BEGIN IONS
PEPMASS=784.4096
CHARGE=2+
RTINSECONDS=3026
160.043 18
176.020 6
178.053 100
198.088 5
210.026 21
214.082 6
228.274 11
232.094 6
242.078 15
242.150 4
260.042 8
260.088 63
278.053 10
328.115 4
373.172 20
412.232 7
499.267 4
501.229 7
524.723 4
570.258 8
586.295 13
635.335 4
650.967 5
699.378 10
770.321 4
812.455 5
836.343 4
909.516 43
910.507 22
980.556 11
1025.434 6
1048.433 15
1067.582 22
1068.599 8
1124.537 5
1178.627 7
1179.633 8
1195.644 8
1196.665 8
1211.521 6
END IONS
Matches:
* [Carbamidomethyl]-SDIQSAPLLSSHQK	70%
* none of these	30%
Fragment annotation: 412.232 [y_3] | 499.267 [y_4] | 586.295 [y_5] | 699.378 [y_6] | 812.455 [y_7] | 909.516 [y_8] | 980.556 [y_9] | 1067.582 [y_10] | 1195.644 [y_11] | 260.088 [b_2] | 373.172 [b_3] | 501.229 [b_4] | 1178.627 [y_11-NH3] | 242.078 [b_2-H2O] | 570.258 [b_5-H2O] | 232.094 [a_2] | 242.150 [int(IQ)] | 1179.633 [y_11-NH3 isotope]

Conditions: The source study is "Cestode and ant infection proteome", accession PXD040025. Organism(s): Temnothorax nylanderi. The enzyme used for digestion was trypsin. Instrument and fragmentation method: Q Exactive HF, HCD.